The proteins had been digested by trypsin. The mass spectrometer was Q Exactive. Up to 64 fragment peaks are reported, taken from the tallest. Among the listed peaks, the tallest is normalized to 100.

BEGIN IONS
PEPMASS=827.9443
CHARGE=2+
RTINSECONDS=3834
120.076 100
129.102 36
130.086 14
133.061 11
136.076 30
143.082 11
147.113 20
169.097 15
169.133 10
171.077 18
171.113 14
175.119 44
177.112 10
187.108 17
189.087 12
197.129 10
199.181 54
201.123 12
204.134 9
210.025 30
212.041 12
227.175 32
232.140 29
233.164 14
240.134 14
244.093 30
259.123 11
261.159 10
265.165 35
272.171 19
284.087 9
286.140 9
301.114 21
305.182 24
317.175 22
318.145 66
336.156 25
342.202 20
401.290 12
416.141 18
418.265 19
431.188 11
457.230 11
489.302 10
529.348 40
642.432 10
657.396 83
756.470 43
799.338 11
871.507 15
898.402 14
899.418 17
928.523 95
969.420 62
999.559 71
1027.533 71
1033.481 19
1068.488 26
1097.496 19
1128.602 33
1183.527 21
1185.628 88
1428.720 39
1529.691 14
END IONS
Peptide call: LLDQGQ(deam)AGDNIGALLR
Confidence: confident, 99%
Formula: C70H119N21O25; Precursor mass error: +3.3 ppm; Cleavages seen: 12 of 15; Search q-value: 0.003; Precursor neutral mass: 1653.874 Da; Order not fixed by the main ion series: G12-A13
Fragment matches: 175.12 y1, 199.18 a2, 227.18 b2, 244.09 internal-AGD, 301.11 internal-DQG, 342.20 b3, 401.29 y3, 529.35 y5, 642.43 y6, 756.47 y7, 871.51 y8, 899.42 b9, 928.52 y9, 999.56 y10, 1128.60 y11, 1185.63 y12, 1428.72 y14